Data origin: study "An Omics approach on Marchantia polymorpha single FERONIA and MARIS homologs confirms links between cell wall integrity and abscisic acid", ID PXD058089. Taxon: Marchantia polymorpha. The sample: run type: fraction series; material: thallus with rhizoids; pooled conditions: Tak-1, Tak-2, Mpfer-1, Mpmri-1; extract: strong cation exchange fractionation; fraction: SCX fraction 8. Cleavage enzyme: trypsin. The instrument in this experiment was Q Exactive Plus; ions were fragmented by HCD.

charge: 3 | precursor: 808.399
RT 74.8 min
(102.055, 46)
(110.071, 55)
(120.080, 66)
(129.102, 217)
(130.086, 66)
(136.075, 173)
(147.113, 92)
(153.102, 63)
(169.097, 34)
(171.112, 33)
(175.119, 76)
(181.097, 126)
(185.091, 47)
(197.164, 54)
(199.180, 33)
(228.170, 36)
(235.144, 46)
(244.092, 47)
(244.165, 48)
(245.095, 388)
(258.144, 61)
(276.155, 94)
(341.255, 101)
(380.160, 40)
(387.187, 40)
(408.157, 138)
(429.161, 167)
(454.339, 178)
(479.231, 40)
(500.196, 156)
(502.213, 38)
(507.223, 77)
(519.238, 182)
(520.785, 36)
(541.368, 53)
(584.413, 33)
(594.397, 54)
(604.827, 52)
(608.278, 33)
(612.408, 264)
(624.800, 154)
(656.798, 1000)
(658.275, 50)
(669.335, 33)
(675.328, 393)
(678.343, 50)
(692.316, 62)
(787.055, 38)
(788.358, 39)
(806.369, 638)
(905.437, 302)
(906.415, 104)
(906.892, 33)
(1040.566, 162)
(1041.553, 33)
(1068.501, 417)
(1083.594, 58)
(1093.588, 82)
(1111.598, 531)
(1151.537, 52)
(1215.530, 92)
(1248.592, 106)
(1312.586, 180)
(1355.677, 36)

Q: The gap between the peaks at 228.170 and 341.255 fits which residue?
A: Taking the difference yields 113.085, in agreement with leucine or isoleucine (L/I), residue mass 113.084.

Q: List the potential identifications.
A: KVIISAPSEDAPM[Oxidation]YVMGVNEEK
Reliability: 99%
Lower-ranked matches: n/a

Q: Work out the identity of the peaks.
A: {"102.055": "E immonium", "129.102": "y1-18", "130.086": "y1-17", "136.075": "Y immonium", "147.113": "y1", "169.097": "int AP", "185.091": "int PS", "228.170": "b2", "244.092": "int NE", "245.095": "int PM[Oxidation]", "258.144": "y2-18", "276.155": "y2", "341.255": "b3", "387.187": "y3-18", "408.157": "int PM[Oxidation]Y", "429.161": "int PSED", "454.339": "b4", "500.196": "int PSEDA", "502.213": "y4-17", "507.223": "int PM[Oxidation]YV", "519.238": "y4", "520.785": "b10^2", "541.368": "b5", "584.413": "a6", "594.397": "b6-18", "604.827": "b12^2", "608.278": "y10^2", "612.408": "b6", "624.800": "y11-64^2", "656.798": "y11^2", "669.335": "b13-18^2", "675.328": "y6", "678.343": "b13^2", "692.316": "y12^2", "788.358": "y7-18", "806.369": "y7", "905.437": "y8", "1040.566": "b10", "1068.501": "y9", "1093.588": "b11-18", "1111.598": "b11", "1151.537": "y10-64", "1215.530": "y10", "1248.592": "y11-64", "1312.586": "y11", "1355.677": "b13"}